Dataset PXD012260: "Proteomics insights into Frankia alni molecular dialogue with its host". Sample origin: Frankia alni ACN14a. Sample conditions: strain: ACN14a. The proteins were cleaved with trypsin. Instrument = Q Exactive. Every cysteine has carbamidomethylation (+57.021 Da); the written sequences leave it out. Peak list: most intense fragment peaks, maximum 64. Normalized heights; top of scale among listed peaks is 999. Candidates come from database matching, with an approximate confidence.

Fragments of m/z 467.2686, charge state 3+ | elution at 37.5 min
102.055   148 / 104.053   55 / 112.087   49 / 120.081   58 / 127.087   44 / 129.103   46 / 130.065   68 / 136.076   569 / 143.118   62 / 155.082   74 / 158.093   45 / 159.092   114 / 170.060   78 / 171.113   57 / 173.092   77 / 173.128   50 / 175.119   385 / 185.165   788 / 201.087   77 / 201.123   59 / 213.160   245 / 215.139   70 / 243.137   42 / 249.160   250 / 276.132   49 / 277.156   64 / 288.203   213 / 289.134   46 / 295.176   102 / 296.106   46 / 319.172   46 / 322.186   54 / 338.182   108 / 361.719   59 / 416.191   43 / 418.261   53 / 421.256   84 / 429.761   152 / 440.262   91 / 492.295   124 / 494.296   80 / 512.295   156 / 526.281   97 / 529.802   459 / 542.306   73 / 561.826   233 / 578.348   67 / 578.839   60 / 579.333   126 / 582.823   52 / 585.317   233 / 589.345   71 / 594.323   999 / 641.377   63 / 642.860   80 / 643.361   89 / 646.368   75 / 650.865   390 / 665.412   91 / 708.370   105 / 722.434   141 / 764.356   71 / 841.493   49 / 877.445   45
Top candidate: VLEAESLVEVRR, probability 90%
Mass error: +0.6 ppm
Share of listed intensity explained: 50%
Bond coverage: 5 of 11
Protein match: Transcriptional regulator (GntR-family) (FRAAL4852, Q0RG96)
Observed mass: 1398.784 Da
Residues the ladder does not order: A4-E5, S6-R11
Peak annotations:
y1 175.12
y7^2 429.76
y9^2 529.80
y10^2 594.32
y11^2 650.87
b2 213.16
y1-17 158.09
y4-17 542.31
y5-17 641.38
y7-17 841.49
y10-18^2 585.32
a2 185.17
int. EA-28 173.09
int. SL-28 173.13
int. EA 201.09
int. SL 201.12
imm. E 102.06
imm. R-17 112.09